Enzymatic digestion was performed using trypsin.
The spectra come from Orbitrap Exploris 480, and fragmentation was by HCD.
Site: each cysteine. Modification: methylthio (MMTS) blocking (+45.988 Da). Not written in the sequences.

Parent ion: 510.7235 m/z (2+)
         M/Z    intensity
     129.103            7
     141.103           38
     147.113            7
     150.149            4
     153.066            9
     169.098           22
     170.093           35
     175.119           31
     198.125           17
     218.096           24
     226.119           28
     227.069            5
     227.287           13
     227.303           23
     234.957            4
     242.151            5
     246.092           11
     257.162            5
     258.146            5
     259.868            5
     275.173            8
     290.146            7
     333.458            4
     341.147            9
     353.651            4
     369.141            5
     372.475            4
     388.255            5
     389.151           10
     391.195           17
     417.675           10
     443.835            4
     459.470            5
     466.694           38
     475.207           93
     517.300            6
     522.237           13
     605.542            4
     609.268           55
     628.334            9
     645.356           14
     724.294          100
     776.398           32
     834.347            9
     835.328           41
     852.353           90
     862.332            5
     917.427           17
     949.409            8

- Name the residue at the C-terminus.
  R, that is, arginine.

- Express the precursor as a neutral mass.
  First m/z − 1.00728, then × 2: 1019.432 Da.

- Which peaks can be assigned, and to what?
  - a2, 141.10
- b2, 169.10
- y1, 175.12
- PQ-CO internal, 198.13
- PQ internal, 226.12
- y2, 290.15
- PQD internal, 341.15
- y3, 391.20
- y7-H2O++, 417.68
- y8-NH3++, 466.69
- y8++, 475.21
- y4, 522.24
- y5, 609.27
- y6, 724.29
- y7-H2O, 834.35
- y7-NH3, 835.33
- y7, 852.35
- y8, 949.41

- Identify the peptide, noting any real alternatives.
  APQDSMTDR
How sure: 99%
Other candidates: none in contention

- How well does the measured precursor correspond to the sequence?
  Taking 510.7244 as the calculated m/z, the error equals -1.7 ppm.

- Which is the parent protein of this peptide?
  Ubiquitin-like modifier-activating enzyme atg7 (ATG7, Q94CD5), residues 544 to 552; it is shared, with other genes numbering 2.

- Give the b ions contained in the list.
  b2.

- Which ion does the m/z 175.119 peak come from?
  The peak at m/z 175.119 is the ion y1, which here means the last residue (R), charge 1+.